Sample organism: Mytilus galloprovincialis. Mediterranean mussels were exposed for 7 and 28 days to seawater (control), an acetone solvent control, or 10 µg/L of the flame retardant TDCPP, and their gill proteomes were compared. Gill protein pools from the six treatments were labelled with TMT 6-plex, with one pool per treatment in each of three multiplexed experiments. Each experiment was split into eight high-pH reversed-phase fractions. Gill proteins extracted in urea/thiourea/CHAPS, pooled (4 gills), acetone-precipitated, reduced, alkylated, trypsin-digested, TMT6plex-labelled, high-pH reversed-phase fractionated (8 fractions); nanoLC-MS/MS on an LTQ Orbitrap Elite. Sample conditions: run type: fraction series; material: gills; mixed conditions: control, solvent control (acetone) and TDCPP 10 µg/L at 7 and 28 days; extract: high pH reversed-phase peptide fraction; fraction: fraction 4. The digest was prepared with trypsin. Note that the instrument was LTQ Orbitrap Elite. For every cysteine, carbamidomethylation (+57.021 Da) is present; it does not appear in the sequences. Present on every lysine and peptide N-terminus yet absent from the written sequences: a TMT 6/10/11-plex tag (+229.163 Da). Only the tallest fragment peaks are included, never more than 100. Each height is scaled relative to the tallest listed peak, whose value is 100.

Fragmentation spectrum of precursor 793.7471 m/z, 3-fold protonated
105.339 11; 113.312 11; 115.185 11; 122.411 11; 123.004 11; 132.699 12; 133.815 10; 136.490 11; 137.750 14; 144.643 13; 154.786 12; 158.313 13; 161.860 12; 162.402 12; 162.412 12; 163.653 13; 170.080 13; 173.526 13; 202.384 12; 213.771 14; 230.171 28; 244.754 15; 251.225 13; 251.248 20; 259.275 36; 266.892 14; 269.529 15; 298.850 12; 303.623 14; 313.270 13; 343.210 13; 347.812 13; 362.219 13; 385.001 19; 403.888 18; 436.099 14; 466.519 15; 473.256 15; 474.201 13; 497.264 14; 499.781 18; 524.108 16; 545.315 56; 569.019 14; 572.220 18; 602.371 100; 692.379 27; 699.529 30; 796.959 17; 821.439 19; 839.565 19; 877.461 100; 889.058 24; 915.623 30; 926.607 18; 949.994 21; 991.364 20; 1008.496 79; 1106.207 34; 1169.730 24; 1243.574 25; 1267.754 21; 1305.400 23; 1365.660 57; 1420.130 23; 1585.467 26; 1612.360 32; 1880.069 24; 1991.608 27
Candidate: SLDFQGMLEDLNNAPEK
Match probability: 90%
Elemental formula: C98[13C]8H169N23[15N]2O34S | Calculated mass: 2378.2194 Da | Backbone bonds with an ion: 6 of 16 | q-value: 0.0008 | Source protein: aspartate transaminase (MGAL_10B042773, A0A8B6GLQ5) | Protein positions: 161-177 | Species: Mytilus galloprovincialis | Stretches of unproven order: S1-D3, Q5-G6, L8-D10, L11-A14, P15-K17
Peak annotations: tag ion 230.171, b3 545.315, y3 602.371, b4 692.379, b6 877.461, b7 1008.496, b10 1365.660